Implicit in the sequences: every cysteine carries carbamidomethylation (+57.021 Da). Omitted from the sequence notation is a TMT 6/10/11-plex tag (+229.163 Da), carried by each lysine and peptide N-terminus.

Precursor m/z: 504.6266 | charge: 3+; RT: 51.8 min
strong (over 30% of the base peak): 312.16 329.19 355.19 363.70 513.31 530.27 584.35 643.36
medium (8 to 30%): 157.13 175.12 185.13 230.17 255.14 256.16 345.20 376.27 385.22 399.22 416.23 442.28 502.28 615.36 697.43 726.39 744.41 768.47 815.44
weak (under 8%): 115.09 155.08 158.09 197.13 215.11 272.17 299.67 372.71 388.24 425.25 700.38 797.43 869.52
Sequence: DANLTALAAIGPR [near certain, 99%]
PTMs: only the fixed ones
Intensity explained: 80%
Bonds covered: 12 of 12
Observed mass: 1510.858 Da
Residues whose order the peaks leave open: none
Peak annotations: [(155.08, "int. GP"), (157.13, "int. AL-28"), (158.09, "y1-17"), (175.12, "y1"), (185.13, "int. AL"), (230.17, "tag ion"), (255.14, "y2-17"), (256.16, "int. ALA"), (272.17, "y2"), (312.16, "y3-17"), (329.19, "y3"), (345.20, "b1"), (388.24, "a2"), (416.23, "b2"), (425.25, "y4-17"), (442.28, "y4"), (502.28, "a3"), (513.31, "y5"), (530.27, "b3"), (584.35, "y6"), (615.36, "a4"), (643.36, "b4"), (697.43, "y7"), (726.39, "b5-18"), (744.41, "b5"), (768.47, "y8"), (797.43, "b6-18"), (815.44, "b6"), (869.52, "y9")]

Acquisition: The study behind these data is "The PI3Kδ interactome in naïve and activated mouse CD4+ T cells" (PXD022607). This one is from Mus musculus. Sample details: material: CD4+ T cell blasts; extract: streptavidin affinity purification; mixed: p110δ-AviTag vs control pull-down, unstimulated vs TCR-stimulated. Cleaved with trypsin. Instrument and fragmentation method: Q Exactive Plus, HCD.